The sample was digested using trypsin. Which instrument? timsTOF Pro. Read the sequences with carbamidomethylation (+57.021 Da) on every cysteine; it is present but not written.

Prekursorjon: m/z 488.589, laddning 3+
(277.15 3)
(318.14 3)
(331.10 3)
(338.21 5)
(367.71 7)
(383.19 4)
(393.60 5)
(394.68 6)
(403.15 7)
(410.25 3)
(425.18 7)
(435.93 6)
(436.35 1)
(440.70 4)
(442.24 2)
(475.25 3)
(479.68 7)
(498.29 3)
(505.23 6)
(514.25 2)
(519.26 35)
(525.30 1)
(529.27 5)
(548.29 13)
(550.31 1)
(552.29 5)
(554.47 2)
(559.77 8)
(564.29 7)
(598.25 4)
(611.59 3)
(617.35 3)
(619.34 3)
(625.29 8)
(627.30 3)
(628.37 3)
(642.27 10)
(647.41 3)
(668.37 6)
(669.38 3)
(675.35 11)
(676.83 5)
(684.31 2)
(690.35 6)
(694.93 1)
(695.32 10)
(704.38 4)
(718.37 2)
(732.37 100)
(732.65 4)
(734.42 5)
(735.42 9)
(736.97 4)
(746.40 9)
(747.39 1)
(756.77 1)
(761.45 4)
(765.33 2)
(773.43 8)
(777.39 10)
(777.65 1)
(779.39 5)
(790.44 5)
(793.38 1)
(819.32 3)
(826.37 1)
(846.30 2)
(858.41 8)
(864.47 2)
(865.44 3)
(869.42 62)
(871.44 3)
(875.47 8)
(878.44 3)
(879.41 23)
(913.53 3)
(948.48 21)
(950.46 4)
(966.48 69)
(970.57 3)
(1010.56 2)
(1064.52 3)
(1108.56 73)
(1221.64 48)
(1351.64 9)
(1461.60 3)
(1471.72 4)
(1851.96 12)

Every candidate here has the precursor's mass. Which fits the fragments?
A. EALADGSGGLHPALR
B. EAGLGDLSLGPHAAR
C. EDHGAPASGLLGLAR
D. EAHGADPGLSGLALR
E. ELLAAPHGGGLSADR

The answer is E.

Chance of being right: 90%
Ions assigned:
675.35: y7
732.37: y8
869.42: y9
966.48: y10
519.26: y11++
1108.56: y12
1221.64: y13
498.29: b5
948.48: y10-H2O
338.21: b3-H2O